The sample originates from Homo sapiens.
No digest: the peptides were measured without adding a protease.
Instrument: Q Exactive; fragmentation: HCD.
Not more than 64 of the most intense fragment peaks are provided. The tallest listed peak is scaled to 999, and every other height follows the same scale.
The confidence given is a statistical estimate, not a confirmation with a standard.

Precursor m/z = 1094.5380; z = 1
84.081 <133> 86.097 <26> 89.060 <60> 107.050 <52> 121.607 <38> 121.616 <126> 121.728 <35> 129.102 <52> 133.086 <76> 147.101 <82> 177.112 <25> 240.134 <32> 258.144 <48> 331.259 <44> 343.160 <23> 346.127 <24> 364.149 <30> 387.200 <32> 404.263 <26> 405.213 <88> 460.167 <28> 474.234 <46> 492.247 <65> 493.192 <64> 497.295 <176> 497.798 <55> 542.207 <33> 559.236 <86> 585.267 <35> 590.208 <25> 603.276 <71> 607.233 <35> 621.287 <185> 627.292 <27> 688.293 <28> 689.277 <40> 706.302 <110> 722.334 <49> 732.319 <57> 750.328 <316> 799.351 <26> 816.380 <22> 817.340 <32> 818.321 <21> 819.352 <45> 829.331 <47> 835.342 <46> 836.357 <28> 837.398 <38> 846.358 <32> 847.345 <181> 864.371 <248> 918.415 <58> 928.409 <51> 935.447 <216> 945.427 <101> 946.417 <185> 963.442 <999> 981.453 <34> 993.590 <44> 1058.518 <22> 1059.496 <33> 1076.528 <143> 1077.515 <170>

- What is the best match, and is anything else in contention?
  KEFSEENVL - very high, 99%

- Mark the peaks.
  84.08 -> immonium K-NH3 | 86.10 -> immonium L/I | 258.14 -> b2 | 343.16 -> internal ENV | 364.15 -> internal EFS | 405.21 -> b3 | 460.17 -> internal SEEN | 474.23 -> b4-H2O | 492.25 -> b4 | 493.19 -> internal EFSE | 603.28 -> b5-H2O | 621.29 -> b5 | 722.33 -> a6 | 732.32 -> b6-H2O | 750.33 -> b6 | 837.40 -> y7 | 846.36 -> b7-H2O | 847.35 -> b7-NH3 | 864.37 -> b7 | 935.45 -> a8 | 945.43 -> b8-H2O | 946.42 -> b8-NH3 | 963.44 -> b8 | 1076.53 -> p-H2O | 1077.52 -> p-NH3

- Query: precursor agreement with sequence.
  Taking 1094.5364 as the calculated m/z, the error equals +1.4 ppm.